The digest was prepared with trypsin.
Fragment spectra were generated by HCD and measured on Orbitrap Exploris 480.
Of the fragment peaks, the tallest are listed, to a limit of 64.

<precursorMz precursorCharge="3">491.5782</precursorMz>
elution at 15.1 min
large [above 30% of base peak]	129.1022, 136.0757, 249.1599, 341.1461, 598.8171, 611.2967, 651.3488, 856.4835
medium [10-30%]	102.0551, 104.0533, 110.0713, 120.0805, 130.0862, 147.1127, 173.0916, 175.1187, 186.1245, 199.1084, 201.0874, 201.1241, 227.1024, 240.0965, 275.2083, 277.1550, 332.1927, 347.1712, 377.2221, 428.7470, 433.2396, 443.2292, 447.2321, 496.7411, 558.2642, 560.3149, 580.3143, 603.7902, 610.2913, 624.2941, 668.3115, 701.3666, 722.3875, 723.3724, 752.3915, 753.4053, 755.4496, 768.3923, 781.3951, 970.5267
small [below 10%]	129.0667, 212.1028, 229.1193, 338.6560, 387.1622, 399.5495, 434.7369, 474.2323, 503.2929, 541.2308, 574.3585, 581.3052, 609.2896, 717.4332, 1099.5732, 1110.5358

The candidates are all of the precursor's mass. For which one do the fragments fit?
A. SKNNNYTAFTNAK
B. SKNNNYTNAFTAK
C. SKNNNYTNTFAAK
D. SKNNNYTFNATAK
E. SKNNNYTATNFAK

A
The b and y ions that match come to 7 for A, 4 for B, 4 for C, 4 for D and 5 for E.

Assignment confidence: near certain
Peaks accounted for: 147.1127 [y1], 332.1927 [y3], 433.2396 [y4], 580.3143 [y5], 651.3488 [y6], 752.3915 [y7], 558.2642 [b5], 129.1022 [y1-H2O], 130.0862 [y1-NH3], 201.1241 [y2-NH3], 199.1084 [b2-NH3], 541.2308 [b5-NH3], 120.0805 [imm(F)], 136.0757 [imm(Y)]